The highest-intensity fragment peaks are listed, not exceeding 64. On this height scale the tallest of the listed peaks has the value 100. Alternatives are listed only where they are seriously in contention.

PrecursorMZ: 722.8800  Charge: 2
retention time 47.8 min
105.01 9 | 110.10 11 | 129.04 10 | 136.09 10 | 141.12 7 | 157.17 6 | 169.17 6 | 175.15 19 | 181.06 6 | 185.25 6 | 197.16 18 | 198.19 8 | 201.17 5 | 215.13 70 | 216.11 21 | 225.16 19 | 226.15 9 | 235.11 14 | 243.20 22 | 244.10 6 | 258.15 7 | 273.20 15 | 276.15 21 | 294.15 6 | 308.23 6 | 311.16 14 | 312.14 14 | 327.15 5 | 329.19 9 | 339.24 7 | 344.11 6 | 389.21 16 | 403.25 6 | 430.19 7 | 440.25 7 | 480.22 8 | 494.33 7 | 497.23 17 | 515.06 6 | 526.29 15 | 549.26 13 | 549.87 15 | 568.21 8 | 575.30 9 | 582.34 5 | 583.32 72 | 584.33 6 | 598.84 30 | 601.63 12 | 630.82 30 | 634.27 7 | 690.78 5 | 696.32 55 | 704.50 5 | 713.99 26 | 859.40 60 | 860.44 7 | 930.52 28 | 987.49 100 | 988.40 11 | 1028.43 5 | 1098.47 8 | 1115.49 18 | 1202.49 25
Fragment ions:
y1 +R: 175.15
y2 +T: 276.15
y3 +I: 389.21
y4 +H: 526.29
y5 +G: 583.32
y6 +L: 696.32
y7 +Y: 859.40
y8 +A: 930.52
y9 +G: 987.49
y9++: 494.33
y10 +Q: 1115.49
y11 +S: 1202.49
b2 +EL: 243.20
y1-H2O: 157.17
y2-H2O: 258.15
y10-NH3: 1098.47
y10-H2O++: 549.26
b2-H2O: 225.16
b4-H2O: 440.25
b5-H2O: 497.23
b6-H2O: 568.21
a2: 215.13
a10: 1028.43
parent-H2O++: 713.99
H immonium: 110.10
Y immonium: 136.09
y5 isotope: 584.33
y7 isotope: 860.44
y9 isotope: 988.40
Ranked matches:
#1 ELSQGAYLGHITR | secure, 99%
Matched intensity: 66%; Neutral mass: 1443.745 Da; Residues whose order the peaks leave open: E1-L2

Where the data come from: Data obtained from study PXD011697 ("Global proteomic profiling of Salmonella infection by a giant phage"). The sample under study is from Salmonella phage SPN3US. Recorded for this sample: material: cells; medium: M9CA medium with glucose. The protein sample was treated with trypsin for digestion. Measurements were performed with Orbitrap Fusion Lumos as the instrument. MS2 resolution: low (0.5 m/z tolerance).